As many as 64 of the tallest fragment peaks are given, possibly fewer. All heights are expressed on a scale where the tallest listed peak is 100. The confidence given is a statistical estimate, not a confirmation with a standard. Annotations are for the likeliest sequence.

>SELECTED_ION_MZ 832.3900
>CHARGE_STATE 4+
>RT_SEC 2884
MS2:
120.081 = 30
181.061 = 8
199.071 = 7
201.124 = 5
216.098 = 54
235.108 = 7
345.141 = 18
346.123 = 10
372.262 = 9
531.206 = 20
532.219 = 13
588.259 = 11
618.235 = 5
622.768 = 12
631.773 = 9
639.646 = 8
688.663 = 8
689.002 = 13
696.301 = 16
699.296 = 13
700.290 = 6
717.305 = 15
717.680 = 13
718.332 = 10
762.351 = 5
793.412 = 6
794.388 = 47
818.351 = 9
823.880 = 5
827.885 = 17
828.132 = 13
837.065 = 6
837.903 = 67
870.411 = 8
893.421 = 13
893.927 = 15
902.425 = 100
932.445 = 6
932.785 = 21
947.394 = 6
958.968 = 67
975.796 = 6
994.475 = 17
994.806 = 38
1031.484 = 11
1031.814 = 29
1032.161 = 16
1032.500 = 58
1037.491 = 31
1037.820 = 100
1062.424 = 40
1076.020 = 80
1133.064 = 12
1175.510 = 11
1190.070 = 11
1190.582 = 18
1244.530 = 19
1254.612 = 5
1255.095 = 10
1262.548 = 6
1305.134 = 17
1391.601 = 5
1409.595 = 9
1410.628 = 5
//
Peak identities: immonium F 120.08, b(2)-NH3+ 199.07, VT internal 201.12, b(2)+ 216.10, SF internal 235.11, b(3)+ 345.14, TED internal 346.12, y(3)+ 372.26, b(5)+ 531.21, b(6)+ 618.24, y(16)+++ 639.65, y(17)+++ 688.66, y(17)+++ isotope 689.00, b(7)-H2O+ 699.30, b(7)-NH3+ 700.29, b(7)+ 717.31, y(18)+++ 717.68, y(6)+ 793.41, y(13)++ 794.39, b(8)+ 818.35, parent-NH3++++ 827.89, parent-NH3++++ isotope 828.13, y(14)++ 837.90, y(22)+++ 870.41, y(15)-H2O++ 893.42, y(15)-H2O++ isotope 893.93, y(15)++ 902.43, y(24)+++ 932.45, y(24)+++ isotope 932.79, b(9)+ 947.39, y(16)++ 958.97, y(26)+++ 994.48, y(26)+++ isotope 994.81, y(17)++ 1032.50, y(27)+++ 1037.49, y(27)+++ isotope 1037.82, b(10)+ 1062.42, y(18)++ 1076.02, b(11)+ 1175.51, y(20)++ 1190.07, y(20)++ isotope 1190.58, b(12)-H2O+ 1244.53, y(21)++ 1254.61, b(12)+ 1262.55, y(22)++ 1305.13, b(13)-H2O+ 1391.60, b(13)+ 1409.60
Top hit: SQEGESVTEDISFLESPNPENKDYEEPKK as its M+1 isotope
Assignment confidence: 0.90
Runners-up: none in contention
Share of listed intensity explained: 86%; Cleavages seen: 16 of 28; Protein: Protein sel-1 homolog 1 (SEL1L, Q9UBV2); Location: 81-109; Species: Homo sapiens; Measured neutral mass: 3325.531 Da (M+1 peak)

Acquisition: The sample is from Homo sapiens. Digestion protease: trypsin. MS/MS fragmentation: HCD.